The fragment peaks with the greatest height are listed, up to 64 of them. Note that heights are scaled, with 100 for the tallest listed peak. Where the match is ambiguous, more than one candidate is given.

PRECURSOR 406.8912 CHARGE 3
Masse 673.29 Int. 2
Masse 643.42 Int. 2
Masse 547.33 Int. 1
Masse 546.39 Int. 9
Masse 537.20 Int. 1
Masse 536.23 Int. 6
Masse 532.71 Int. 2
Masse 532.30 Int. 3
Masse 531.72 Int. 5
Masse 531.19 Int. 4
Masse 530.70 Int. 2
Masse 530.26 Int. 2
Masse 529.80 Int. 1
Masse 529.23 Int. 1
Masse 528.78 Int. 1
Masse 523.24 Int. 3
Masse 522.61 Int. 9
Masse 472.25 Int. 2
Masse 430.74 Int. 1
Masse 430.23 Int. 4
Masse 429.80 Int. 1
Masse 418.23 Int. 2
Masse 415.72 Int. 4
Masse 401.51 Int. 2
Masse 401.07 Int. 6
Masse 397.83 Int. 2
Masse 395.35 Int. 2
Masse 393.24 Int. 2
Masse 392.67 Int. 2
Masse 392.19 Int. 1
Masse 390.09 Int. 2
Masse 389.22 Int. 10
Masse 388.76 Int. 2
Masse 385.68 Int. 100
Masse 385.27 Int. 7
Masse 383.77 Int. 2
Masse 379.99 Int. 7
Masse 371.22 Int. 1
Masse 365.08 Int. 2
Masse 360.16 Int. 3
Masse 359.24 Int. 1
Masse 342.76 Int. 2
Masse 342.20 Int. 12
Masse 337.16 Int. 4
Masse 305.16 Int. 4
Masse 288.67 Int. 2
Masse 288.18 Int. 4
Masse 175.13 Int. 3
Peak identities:
175.13	y1
337.16	y5++
342.20	b3++
389.22	y3
390.09	y3 iso1
415.72	b4++
418.23	b1
522.61	b6++
536.23	y4
537.20	y4 iso1
546.39	b2
547.33	b2 iso1
673.29	y5
Hits: {"[TMTpro]-LQHM[Oxidation]VDR": 0.99}
Mods: a TMTpro tag on the N-terminus and oxidation on M4
Molecular formula: C45[13C]7H88N14[15N]2O15S
Theoretical neutral mass: 1217.6511 Da
Mass error: +0.5 ppm
Share of listed intensity explained: 26%
Bonds covered: 5 of 6
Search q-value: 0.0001
Measured neutral mass: 1217.652 Da
Residues the ladder does not order: V5-D6

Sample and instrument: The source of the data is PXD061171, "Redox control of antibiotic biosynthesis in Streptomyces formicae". The material is from Streptomyces formicae. Experimental condition: material: whole-cell biomass; medium: SFM agar; time: 5 days growth. Digestion enzyme: trypsin. Fragmentation: CID; instrument: Orbitrap Eclipse. The fragment scans are low resolution (about ±0.5 m/z).